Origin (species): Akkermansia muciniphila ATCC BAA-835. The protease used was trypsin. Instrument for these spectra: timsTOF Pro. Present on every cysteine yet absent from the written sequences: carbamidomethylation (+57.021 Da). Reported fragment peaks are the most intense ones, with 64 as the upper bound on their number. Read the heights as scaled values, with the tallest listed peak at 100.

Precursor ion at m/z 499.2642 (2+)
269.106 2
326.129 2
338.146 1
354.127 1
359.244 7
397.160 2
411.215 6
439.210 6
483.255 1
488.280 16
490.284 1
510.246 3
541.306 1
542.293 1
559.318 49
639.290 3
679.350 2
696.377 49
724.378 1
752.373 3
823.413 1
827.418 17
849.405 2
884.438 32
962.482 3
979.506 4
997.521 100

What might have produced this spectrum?
- LGMHAELAR, probability 0.99

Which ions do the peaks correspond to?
{"488.280": "y4+", "559.318": "y5+", "696.377": "y6+", "827.418": "y7+", "884.438": "y8+", "439.210": "b4+", "510.246": "b5+", "639.290": "b6+", "752.373": "b7+", "823.413": "b8+", "541.306": "y5-H2O+", "542.293": "y5-NH3+", "679.350": "y6-NH3+", "411.215": "a4+", "724.378": "a7+", "997.521": "precursor+", "269.106": "internal-MH", "326.129": "internal-GMH", "338.146": "internal-HAE"}